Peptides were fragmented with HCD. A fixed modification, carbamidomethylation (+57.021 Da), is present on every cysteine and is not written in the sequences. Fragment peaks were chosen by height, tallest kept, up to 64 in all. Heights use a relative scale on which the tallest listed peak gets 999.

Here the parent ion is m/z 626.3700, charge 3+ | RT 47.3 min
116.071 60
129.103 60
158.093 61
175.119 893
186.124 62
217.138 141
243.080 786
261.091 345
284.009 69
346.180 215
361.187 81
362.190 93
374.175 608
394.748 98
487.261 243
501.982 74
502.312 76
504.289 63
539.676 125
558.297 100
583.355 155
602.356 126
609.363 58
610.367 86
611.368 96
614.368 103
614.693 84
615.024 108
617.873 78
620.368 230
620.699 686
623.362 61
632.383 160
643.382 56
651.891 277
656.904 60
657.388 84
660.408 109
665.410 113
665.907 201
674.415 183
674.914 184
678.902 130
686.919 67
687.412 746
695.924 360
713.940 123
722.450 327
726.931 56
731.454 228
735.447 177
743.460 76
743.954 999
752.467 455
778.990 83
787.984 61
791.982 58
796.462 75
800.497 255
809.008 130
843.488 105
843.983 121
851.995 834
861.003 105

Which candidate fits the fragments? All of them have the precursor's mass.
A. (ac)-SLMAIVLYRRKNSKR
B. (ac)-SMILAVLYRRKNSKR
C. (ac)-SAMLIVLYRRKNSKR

The answer is B. For the b and y ions, the match counts are 11 for A, 15 for B and 9 for C.

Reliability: 0.99
Labelled peaks:
m/z 175.119: y1
m/z 504.289: y4
m/z 632.383: y5
m/z 394.748: y6^2
m/z 660.408: y10^2
m/z 695.924: y11^2
m/z 752.467: y12^2
m/z 501.982: y12^3
m/z 809.008: y13^2
m/z 539.676: y13^3
m/z 583.355: y14^3
m/z 261.091: b2
m/z 374.175: b3
m/z 487.261: b4
m/z 558.297: b5
m/z 623.362: b10^2
m/z 687.412: b11^2
m/z 851.995: b14^2
m/z 158.093: y1-NH3
m/z 602.356: y9-NH3^2
m/z 651.891: y10-NH3^2
m/z 686.919: y11-H2O^2
m/z 743.460: y12-H2O^2
m/z 743.954: y12-NH3^2
m/z 800.497: y13-NH3^2
m/z 243.080: b2-H2O
m/z 678.902: b11-NH3^2
m/z 843.488: b14-NH3^2
m/z 346.180: a3
m/z 620.368: p-H2O^3
m/z 620.699: p-NH3^3
m/z 502.312: y12^3 M+1
m/z 843.983: b14-NH3^2 M+1